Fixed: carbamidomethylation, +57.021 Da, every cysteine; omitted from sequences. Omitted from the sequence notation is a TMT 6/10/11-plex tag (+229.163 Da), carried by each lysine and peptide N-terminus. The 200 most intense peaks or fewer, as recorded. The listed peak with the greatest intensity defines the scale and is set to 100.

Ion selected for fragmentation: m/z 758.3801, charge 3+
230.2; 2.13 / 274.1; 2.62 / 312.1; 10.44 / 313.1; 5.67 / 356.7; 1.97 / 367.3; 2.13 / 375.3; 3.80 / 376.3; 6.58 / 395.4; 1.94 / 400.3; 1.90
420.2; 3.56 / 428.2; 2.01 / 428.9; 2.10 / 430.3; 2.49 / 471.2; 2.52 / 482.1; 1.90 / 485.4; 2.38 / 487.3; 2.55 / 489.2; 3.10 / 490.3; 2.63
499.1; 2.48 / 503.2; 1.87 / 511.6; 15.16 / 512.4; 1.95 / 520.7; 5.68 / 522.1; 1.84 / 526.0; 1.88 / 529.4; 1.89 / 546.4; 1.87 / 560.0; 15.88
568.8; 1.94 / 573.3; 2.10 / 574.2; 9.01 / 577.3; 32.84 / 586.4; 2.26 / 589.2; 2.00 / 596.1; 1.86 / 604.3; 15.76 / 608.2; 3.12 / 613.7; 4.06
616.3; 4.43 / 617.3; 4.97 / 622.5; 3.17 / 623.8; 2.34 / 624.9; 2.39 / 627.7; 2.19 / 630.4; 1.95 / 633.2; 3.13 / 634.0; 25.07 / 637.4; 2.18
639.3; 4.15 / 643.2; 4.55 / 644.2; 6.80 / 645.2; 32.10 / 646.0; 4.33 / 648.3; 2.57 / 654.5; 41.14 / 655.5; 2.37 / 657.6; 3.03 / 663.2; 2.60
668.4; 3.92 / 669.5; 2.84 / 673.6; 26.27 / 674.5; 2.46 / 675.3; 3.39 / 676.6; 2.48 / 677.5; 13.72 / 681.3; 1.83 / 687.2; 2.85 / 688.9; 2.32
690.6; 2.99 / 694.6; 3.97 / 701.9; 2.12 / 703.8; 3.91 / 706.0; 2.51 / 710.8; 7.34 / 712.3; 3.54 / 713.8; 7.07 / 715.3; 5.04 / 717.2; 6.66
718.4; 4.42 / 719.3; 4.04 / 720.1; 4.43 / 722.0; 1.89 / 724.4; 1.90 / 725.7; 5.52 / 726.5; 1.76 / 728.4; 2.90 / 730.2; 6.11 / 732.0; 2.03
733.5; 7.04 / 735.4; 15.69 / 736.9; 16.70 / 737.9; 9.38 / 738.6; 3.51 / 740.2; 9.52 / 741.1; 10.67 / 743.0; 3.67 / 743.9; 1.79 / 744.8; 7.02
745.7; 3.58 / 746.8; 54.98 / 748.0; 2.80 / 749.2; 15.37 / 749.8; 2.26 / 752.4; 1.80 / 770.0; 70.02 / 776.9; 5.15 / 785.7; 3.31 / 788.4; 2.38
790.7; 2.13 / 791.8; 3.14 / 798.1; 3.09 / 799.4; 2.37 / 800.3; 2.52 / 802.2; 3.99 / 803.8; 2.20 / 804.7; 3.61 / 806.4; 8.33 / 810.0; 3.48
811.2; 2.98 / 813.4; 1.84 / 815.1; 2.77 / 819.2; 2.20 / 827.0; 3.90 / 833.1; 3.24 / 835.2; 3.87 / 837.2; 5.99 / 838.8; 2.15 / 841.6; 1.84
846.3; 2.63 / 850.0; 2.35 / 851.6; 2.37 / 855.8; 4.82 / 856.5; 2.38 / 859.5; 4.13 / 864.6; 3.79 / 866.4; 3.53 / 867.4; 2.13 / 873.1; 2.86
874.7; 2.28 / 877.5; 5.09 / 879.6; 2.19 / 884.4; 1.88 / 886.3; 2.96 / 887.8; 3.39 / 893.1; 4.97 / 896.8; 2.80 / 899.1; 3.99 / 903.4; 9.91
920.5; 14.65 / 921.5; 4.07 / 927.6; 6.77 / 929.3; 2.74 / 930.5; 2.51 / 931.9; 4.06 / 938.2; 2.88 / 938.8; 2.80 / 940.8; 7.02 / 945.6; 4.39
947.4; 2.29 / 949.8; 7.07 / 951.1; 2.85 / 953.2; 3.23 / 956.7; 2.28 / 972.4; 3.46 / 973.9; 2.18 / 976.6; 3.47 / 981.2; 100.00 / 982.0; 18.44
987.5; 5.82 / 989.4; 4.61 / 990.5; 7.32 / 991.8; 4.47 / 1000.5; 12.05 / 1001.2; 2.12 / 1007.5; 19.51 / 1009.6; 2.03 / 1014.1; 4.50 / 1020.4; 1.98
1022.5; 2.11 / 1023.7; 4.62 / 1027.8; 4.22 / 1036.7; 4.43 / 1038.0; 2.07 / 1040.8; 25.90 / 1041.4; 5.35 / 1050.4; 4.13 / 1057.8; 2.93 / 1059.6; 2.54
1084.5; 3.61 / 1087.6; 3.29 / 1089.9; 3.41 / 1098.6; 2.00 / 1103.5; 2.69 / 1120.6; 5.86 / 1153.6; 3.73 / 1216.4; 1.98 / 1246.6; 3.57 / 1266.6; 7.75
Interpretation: SLSSEGSYLLSNAMDNTVR
Confidence: 90%
Not ruled out: none in contention
Molecular formula: C92[13C]4H158N25[15N]O35S
Calculated monoisotopic mass: 2272.1208 Da
Share of listed intensity explained: 22%
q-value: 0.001
Protein's organism: Homo sapiens
Precursor neutral mass: 2272.118 Da
Assigned peaks:
y3	375.3
y5	604.3
y6	735.4
y7	806.4
y8	920.5
y9	1007.5
y10	1120.6
b2	430.3
b5	733.5
b7	877.5
b9	1153.6
b9++	577.3
b10++	634.0
b11++	677.5
b13++	770.0
b17++	1000.5
y8-NH3	903.4
y8 isotope	921.5

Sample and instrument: This one is from Homo sapiens. The sample: fraction: 5. Protease used: trypsin. Run on Orbitrap Fusion Lumos, fragmented with CID. Fragments were measured at unit resolution, so match them within 0.5 m/z.